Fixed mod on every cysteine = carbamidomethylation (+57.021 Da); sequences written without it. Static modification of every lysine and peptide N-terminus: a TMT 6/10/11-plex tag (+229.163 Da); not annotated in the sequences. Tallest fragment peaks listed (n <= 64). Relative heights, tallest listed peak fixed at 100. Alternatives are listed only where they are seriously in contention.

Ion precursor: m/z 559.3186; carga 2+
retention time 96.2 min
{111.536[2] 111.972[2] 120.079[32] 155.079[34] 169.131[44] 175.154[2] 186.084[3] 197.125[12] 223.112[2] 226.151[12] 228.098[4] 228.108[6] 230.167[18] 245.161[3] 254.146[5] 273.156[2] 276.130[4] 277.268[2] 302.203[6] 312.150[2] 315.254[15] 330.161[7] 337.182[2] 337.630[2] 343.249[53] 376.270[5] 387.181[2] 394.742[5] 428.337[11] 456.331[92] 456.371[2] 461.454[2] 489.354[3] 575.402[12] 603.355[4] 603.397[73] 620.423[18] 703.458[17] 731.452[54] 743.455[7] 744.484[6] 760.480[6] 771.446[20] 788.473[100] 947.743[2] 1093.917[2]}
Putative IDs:
  LIFQGPVD	near certain, 99%
Mods: only the fixed ones
Elemental formula: C50[13C]4H85N10[15N]O14
Calculated monoisotopic mass: 1116.6382 Da
Precursor error: -13.9 ppm
Share of listed intensity explained: 86%
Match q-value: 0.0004
From protein: E3 ubiquitin-protein ligase pellino homolog 2 (Peli2, Q8BST6)
Species: Mus musculus
Ion assignments: 788.47 [b5], 456.33 [b2], 603.40 [b3], 731.45 [b4], 343.25 [b1], 169.13 [internal PV-CO], 155.08 [internal GP], 120.08 [imm F], 771.45 [b5-NH3], 230.17 [tag ion], 703.46 [a4], 315.25 [a1], 575.40 [a3], 197.13 [internal PV], 428.34 [a2], 330.16 [y3], 760.48 [a5], 254.15 [internal GPV], 276.13 [internal FQ], 186.08 [internal QG], 387.18 [y4], 312.15 [y3-H2O]

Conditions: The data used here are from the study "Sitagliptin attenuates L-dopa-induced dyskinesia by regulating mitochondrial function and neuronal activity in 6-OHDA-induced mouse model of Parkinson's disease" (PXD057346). This sample is of Mus musculus origin. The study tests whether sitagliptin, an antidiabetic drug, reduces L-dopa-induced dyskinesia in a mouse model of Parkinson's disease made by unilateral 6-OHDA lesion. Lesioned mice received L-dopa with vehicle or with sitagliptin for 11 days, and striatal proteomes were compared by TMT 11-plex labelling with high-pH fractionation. Sample details: run type: fraction series; material: striatum; mixed conditions: vehicle + L-dopa and sitagliptin + L-dopa; fraction: fraction 07. Digestion protease: trypsin. Mass spectrometer Orbitrap Exploris 240, fragmentation HCD.